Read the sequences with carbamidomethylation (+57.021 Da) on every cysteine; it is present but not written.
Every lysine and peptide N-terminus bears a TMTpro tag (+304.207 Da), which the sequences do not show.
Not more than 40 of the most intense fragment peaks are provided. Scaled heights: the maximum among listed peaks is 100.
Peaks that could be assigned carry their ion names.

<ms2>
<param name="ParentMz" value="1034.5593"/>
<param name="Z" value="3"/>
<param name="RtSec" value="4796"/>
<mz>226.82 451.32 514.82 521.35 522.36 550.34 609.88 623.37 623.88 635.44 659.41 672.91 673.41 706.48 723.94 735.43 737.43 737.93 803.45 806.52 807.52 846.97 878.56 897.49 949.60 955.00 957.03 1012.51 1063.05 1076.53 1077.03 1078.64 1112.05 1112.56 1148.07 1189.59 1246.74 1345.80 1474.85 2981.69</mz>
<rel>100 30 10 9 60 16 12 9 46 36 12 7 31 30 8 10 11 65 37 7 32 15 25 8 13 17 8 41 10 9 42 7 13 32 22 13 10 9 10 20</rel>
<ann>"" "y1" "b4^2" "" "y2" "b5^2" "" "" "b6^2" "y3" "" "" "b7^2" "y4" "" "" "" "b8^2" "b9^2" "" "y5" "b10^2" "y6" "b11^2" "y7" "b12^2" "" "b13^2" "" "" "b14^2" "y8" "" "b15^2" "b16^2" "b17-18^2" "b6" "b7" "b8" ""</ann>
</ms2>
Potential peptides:
- SKGFAFVEMSTDDEAATAIAK	high, 99%
Mods: only the fixed ones | Formula: C119[13C]21H224N26[15N]6O43S | Mass error: -0.4 ppm | Cleavages seen: 17 of 20 | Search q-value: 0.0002 | From protein: Putative RNA-binding protein (rbpA, Q6MN64) | Location: 43-63 | Taxon: Bdellovibrio bacteriovorus

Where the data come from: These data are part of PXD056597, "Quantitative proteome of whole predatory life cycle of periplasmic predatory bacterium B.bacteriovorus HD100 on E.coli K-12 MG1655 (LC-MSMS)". The sample was prepared from Bdellovibrio bacteriovorus HD100. Sample details: strain: HD100 and K-12 MG1655; material: cell pellet; genotype: wild type; medium: Ca/HEPES buffer. Enzyme: trypsin. Analysis was carried out on Orbitrap Fusion Lumos.